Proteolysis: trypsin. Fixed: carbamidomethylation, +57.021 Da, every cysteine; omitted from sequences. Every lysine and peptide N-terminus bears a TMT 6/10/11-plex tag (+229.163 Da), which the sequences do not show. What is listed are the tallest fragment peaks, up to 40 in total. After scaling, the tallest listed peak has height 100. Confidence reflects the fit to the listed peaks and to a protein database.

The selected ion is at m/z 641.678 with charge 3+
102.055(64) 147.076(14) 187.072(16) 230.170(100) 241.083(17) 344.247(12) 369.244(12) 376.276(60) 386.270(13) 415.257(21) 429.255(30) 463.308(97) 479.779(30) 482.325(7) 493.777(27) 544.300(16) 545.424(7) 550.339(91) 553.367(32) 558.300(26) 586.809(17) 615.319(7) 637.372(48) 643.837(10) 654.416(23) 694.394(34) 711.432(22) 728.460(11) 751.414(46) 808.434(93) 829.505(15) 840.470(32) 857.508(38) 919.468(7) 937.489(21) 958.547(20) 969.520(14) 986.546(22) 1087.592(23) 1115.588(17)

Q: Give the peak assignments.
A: 102.055 (imm E) | 187.072 (GE internal) | 230.170 (tag ion) | 376.276 (y1) | 386.270 (b1) | 429.255 (b6(2+)) | 463.308 (y2) | 482.325 (b2-NH3) | 493.777 (b7(2+)) | 550.339 (y3) | 553.367 (b3-NH3) | 558.300 (b8(2+)) | 586.809 (b9(2+)) | 615.319 (b10(2+)) | 637.372 (y4) | 643.837 (b11(2+)) | 654.416 (b4-NH3) | 694.394 (y5) | 711.432 (b5-NH3) | 728.460 (b5) | 751.414 (y6) | 808.434 (y7) | 829.505 (a6) | 840.470 (b6-NH3) | 857.508 (b6) | 919.468 (y8-H2O) | 937.489 (y8) | 958.547 (a7) | 969.520 (b7-NH3) | 986.546 (b7) | 1087.592 (a8) | 1115.588 (b8)

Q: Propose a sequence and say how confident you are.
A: RLATGEEEGGGSSSK
Match probability: 99%

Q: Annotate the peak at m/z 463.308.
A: The peak at m/z 463.308 is the ion y2, which here means the last 2 residues (SK), charge 1+.

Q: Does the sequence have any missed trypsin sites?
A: 1, after R1.

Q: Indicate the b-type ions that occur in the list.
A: b1, b5, b6, b7, b8, b9, b10 and b11.

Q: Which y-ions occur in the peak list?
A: y1, y2, y3, y4, y5, y6, y7 and y8.